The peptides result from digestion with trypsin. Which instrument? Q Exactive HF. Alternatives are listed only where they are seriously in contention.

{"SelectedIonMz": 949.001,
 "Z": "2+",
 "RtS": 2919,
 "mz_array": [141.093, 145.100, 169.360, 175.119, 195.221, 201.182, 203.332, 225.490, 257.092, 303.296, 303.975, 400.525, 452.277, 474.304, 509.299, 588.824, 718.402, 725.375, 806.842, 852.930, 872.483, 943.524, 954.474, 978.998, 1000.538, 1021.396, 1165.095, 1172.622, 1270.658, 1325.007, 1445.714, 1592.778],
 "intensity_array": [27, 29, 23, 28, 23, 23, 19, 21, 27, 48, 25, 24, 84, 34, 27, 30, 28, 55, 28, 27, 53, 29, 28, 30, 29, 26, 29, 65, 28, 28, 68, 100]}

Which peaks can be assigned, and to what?
175.12 is y1, 452.28 is b1, 474.30 is y4, 509.30 is b2, 725.38 is b4, 872.48 is y8, 943.52 is y9, 954.47 is b7, 1000.54 is y10, 1172.62 is y12, 1445.71 is y15

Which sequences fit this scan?
(+304.21)-FGTDATGAPTAELSVR (almost certain)

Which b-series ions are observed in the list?
b1, b2, b4 and b7.

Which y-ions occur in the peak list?
y1, y4, y8, y9, y10, y12 and y15.

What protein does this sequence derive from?
Photosynthetic NDH subunit of subcomplex B 2, chloroplastic (LOC123098473, A0A3B6JL46), residues 53 to 68 (not unique: other genes encoding it, 2).

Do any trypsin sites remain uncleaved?
Zero missed sites.